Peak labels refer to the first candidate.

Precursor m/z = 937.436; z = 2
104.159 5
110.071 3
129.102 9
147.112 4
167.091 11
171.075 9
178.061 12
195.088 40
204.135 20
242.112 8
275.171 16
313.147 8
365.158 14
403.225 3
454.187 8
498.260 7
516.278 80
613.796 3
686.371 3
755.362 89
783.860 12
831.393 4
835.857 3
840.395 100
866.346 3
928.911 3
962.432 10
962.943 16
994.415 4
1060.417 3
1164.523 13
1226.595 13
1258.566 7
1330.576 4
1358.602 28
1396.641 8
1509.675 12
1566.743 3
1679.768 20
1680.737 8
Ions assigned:
m/z 147.112: y1
m/z 204.135: y2
m/z 275.171: y3
m/z 403.225: y5
m/z 516.278: y6
m/z 686.371: y8
m/z 1226.595: y13
m/z 613.796: y13^2
m/z 755.362: y16^2
m/z 1566.743: y17
m/z 783.860: y17^2
m/z 1679.768: y18
m/z 840.395: y18^2
m/z 195.088: b2
m/z 365.158: b4
m/z 1060.417: b11
m/z 1358.602: b14
m/z 129.102: y1-18
m/z 831.393: y18-18^2
m/z 167.091: a2
m/z 928.911: p-17^2
m/z 171.075: internal P(ox)G
m/z 242.112: internal P(ox)GA
m/z 313.147: internal P(ox)GAA
m/z 110.071: imm H
Shortlist:
1. GHP(ox)GP(ox)P(ox)GP(ox)P(ox)GEQGLP(ox)GAAGK | 75%
Observed mass: 1872.857 Da

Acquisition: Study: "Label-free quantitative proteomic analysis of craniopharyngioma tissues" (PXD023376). Source species: Homo sapiens. Frozen tumor tissue digested with trypsin; label-free nanoLC-MS/MS on Ultimate 3000 RSLC with EASY-Spray C18 50 cm column coupled to Q Exactive Plus, data-dependent top-15 HCD acquisition. Conditions of this sample: material: tumor tissue; clinical group: papillary craniopharyngioma. Proteins were proteolysed with trypsin. The instrument was Q Exactive Plus, and the fragmentation method was HCD.